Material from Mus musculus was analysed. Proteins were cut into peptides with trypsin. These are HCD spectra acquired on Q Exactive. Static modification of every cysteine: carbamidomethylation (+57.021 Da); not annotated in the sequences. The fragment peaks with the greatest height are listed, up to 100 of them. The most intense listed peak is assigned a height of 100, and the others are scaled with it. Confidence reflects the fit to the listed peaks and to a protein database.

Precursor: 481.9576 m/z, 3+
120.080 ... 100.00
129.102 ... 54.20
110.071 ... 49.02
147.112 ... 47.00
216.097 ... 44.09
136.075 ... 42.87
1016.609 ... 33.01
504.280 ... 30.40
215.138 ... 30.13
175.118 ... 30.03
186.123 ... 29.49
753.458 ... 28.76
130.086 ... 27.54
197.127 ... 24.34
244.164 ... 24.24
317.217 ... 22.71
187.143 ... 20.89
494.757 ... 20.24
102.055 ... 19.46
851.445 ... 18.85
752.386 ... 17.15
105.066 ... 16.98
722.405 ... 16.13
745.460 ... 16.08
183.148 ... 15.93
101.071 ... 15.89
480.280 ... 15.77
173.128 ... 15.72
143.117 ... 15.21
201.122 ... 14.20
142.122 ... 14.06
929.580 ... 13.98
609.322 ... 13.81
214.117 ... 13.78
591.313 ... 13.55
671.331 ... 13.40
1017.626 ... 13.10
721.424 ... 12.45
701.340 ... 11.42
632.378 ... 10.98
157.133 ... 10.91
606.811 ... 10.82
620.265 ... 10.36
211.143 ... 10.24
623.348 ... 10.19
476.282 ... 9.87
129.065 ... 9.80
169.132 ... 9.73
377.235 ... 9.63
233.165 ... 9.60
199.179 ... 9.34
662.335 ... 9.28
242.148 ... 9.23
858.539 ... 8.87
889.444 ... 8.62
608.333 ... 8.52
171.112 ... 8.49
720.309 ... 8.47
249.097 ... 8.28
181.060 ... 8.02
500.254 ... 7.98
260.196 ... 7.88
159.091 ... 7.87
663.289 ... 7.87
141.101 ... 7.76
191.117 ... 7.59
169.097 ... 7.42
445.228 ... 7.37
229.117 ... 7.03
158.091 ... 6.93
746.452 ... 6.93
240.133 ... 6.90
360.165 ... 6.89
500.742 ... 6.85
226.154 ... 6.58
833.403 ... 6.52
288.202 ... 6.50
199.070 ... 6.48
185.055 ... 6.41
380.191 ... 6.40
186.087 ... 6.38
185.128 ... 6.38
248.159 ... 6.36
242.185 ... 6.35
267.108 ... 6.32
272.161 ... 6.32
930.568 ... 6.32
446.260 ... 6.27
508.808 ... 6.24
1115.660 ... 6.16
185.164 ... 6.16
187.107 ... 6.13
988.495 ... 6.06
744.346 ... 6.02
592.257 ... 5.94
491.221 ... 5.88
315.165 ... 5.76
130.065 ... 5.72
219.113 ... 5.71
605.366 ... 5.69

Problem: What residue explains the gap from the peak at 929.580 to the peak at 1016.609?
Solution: The interval measures 87.029 and matches serine (S), residue mass 87.032.

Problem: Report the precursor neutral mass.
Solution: Using (m/z − 1.00728) × 3, the mass is 1442.851 Da.

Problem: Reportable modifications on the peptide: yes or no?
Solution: Modifications to report: none.

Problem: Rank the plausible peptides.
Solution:
1. ITNVSAIIKPYPK (99%)

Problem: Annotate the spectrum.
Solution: {"y1-H2O": 129.102, "y1-NH3": 130.086, "imm Y": 136.075, "y1": 147.112, "a2": 187.143, "b2-H2O": 197.127, "b2": 215.138, "y2-H2O": 226.154, "y2": 244.164, "internal SAI": 272.161, "internal TNV": 315.165, "parent-NH3+++": 476.282, "y4": 504.280, "y9++": 508.808, "y5": 632.378, "y6": 745.460, "y7": 858.539, "y8": 929.580, "y9": 1016.609}
Likely also present: SQELHELYEGLK, 3+, precursor 482.58. Ions: b2 216.097, y2 260.196, y3 317.217, y4 446.260, y5 609.322, y6 722.405, y7 851.445